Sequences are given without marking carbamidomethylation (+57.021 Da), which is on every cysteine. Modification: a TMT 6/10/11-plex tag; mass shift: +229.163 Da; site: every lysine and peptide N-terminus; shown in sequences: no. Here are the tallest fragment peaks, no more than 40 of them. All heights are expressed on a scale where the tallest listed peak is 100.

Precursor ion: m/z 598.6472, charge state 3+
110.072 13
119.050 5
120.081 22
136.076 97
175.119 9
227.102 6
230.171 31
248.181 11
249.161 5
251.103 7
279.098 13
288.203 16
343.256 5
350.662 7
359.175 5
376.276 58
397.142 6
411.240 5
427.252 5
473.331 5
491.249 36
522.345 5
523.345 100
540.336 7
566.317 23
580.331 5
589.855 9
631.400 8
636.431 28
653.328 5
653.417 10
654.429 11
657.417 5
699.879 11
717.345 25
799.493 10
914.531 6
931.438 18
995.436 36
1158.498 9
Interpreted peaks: 120.08 imm(F) | 136.08 imm(Y) | 227.10 internal PE | 230.17 tag ion | 251.10 internal YD-CO | 279.10 internal YD | 376.28 y1+ | 427.25 b2-CH4SO+ | 491.25 b2+ | 523.35 y2+ | 636.43 y3+ | 717.35 b4+ | 799.49 y4+ | 931.44 b6-CH4SO+ | 995.44 b6+ | 1158.50 b7+
Potential peptides:
  M[Oxidation]NPEYDYLFK: 99%
Theoretical neutral mass: 1792.9112 Da | Backbone bonds with an ion: 6 of 9 | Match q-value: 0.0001 | Precursor neutral mass: 1792.920 Da

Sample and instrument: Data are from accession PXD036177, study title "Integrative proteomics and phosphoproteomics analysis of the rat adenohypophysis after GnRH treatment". Origin (species): Rattus norvegicus. Experimental condition: material: adenohypophysis; multiplexed conditions: negative control and GnRH (gonadorelin) treated. Enzyme used for proteolysis: trypsin. The spectra come from Q Exactive HF, and fragmentation was by HCD.